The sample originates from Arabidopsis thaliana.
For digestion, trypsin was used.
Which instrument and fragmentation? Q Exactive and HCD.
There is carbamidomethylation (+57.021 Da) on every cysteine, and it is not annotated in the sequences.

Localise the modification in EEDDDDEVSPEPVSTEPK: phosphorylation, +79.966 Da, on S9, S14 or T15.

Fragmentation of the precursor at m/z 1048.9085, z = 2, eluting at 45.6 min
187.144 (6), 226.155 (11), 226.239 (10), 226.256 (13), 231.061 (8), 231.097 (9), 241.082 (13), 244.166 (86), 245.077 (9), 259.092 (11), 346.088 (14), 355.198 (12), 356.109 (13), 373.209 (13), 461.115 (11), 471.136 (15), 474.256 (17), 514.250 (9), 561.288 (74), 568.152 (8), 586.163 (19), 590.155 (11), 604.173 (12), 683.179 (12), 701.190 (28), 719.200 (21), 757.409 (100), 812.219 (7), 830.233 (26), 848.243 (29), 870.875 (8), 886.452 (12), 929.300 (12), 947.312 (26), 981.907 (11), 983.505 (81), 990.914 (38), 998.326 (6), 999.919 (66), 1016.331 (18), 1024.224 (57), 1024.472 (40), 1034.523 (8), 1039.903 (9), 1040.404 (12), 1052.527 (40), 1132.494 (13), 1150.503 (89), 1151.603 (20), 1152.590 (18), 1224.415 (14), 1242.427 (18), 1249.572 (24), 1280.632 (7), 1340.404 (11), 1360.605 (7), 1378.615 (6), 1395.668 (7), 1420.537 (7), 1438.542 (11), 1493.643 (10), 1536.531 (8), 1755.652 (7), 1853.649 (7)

Localized to S9: EEDDDDEVS[Phospho]PEPVSTEPK. Agreement with y5+ at 561.288, y7+ at 757.409 and y9+ at 983.505 is found for S9 but not for S14. When tested against y5+ at 561.288, y7+ at 757.409 and y9+ at 983.505, the placement at S9 holds and the placement at T15 does not.

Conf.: 99%
Peak labels:
ion	m/z
y2+	244.166
y3+	373.209
y4+	474.256
y5+	561.288
y7+	757.409
y8+	886.452
y9+	983.505
y10+	1150.503
y11+	1249.572
y12+	1378.615
y13+	1493.643
b2+	259.092
b5+	604.173
b6+	719.200
b7+	848.243
b8+	947.312
b11+	1340.404
b13+	1536.531
b16+	1853.649
y2-H2O+	226.155
y3-H2O+	355.198
y10-H3PO4+	1052.527
y10-H2O+	1132.494
y11-H3PO4+	1151.603
y12-H3PO4+	1280.632
y12-H2O+	1360.605
y13-H3PO4+	1395.668
y16-H3PO4++	870.875
b2-H2O+	241.082
b3-H2O+	356.109
b4-H2O+	471.136
b5-H2O+	586.163
b6-H2O+	701.190
b7-H2O+	830.233
b8-H2O+	929.300
b9-H3PO4+	1016.331
b11-H3PO4+	1242.427
b13-H3PO4+	1438.542
a2+	231.097
p-H3PO4++	999.919
p-H2O++	1039.903
p-NH3++	1040.404
internal DD	231.061
internal ED	245.077
internal DDD	346.088
internal DDDD	461.115
internal PVSTE	514.250